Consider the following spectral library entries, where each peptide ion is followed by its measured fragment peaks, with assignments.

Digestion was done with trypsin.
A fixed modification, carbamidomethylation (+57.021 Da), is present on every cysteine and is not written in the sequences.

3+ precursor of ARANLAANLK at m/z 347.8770
74.060 2 y1^2
83.060 1
84.044 13
84.081 22 imm(K-NH3)
86.096 100 imm(L/I)
87.055 10 imm(N)
98.984 5
101.071 5
110.071 2
111.117 2
115.087 1
120.081 7
129.066 2
129.102 20 y1-H2O
130.086 7 y1-NH3
141.066 6
147.113 15 y1
169.061 1
176.989 2
186.087 9 AN internal
196.144 2
197.128 9
200.139 4
211.119 5 b2-NH3
224.140 5
254.151 1
257.125 4 AAN internal
260.197 9 y2
299.175 2 b6^2
337.222 2
374.238 2 y3
385.229 4 a4
396.199 2 b4-NH3
413.225 28 b4
428.247 1 y4-NH3
445.272 15 y4
498.314 12 a5
516.310 7 y5
526.309 11 b5
556.343 2
Reliability: 0.99

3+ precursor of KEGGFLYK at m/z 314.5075
69.070 4
70.065 8
72.081 5
81.070 2
84.045 12 imm(E-H2O)
84.081 85 imm(K-NH3)
86.096 100 imm(L/I)
89.060 10
89.579 2
91.054 20
95.086 2
100.075 3
101.107 3 a1
102.055 3 imm(E)
103.075 5
106.032 3
110.071 4
120.081 96 imm(F)
129.066 4
129.102 32 y1-H2O
130.086 27 y1-NH3
133.086 5
136.076 31 imm(Y)
145.943 2
147.113 36 y1
149.024 5
155.081 4
159.288 2
190.521 2
193.097 3
193.918 2
223.064 2
267.116 24
284.144 2
297.191 3
310.176 27 y2
372.185 3 b4
423.258 4 y3
491.258 3 a5
519.256 3 b5
Reliability: 0.90

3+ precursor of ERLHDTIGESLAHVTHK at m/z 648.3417
136.076 21
147.113 73 y1
156.077 15
221.129 20
239.114 16 TH internal
266.162 13 y2-H2O
385.221 51 y3
401.180 13
409.217 21 SLAH internal
465.238 15
484.287 24 y4
508.290 16
536.295 13 b4
592.336 18
621.348 58 y5
651.319 62 b5
692.384 87 y6
694.357 17
715.337 24
734.362 14 b6-H2O
752.372 66 b6
755.398 18
795.405 14
805.466 25 y7
828.419 15
865.453 27 b7
892.500 65 y8
893.515 22
932.472 19
942.469 16
1023.530 18
1050.596 16
1051.508 63 b9
1078.559 100 y10
1079.577 49
1120.537 17 b10-H2O
1322.671 26 b12
1337.526 15
1445.239 14
1893.036 18
Reliability: 0.99

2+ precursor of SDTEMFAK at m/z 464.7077
70.065 26
72.081 39
74.060 21 imm(T)
84.044 23 imm(E-H2O)
84.081 45 imm(K-NH3)
86.096 100
87.055 15
88.039 15 imm(D)
91.058 24
101.071 23
110.071 21
115.050 14
120.081 23 imm(F)
129.102 60 y1-H2O
130.086 26 y1-NH3
131.082 12
143.118 32
147.113 48 y1
155.081 16
157.061 51
157.134 28
175.072 36 a2
193.096 6
200.139 22 y2-H2O
203.066 21 b2
218.150 21 y2
223.063 11
231.098 13
234.144 6
246.180 25
307.143 16
359.027 22
360.028 27
361.026 70
365.218 19 y3
431.085 19
454.228 16
496.259 23 y4
726.349 10 y6
727.344 12
Reliability: 0.99

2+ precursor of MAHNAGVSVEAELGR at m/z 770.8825
110.071 100 imm(H)
136.076 2
138.066 8
158.092 3 y1-NH3
175.119 6 y1
207.088 3
209.103 9 AH internal
215.139 3 EL-CO internal
219.087 3
232.141 3 y2
243.134 9 EL internal
252.109 23 HN internal
285.135 2
322.133 12 b3-H2O
323.145 9 AHN internal
340.143 41 b3
345.224 10 y3
351.141 6
379.209 3
394.184 3 AHNA internal
422.179 3
454.186 17 b4
525.222 13 b5
545.304 12 y5
582.241 6 b6
653.317 3 a7
669.842 3 y13^2
674.346 7 y6
681.313 7 b7
773.411 7 y7
860.445 34 y8
865.304 2
959.513 10 y9
1016.538 41 y10
1087.575 40 y11
1134.505 3
1135.501 3
1184.584 6 y12-NH3
1201.617 45 y12
1203.601 7
Reliability: 0.99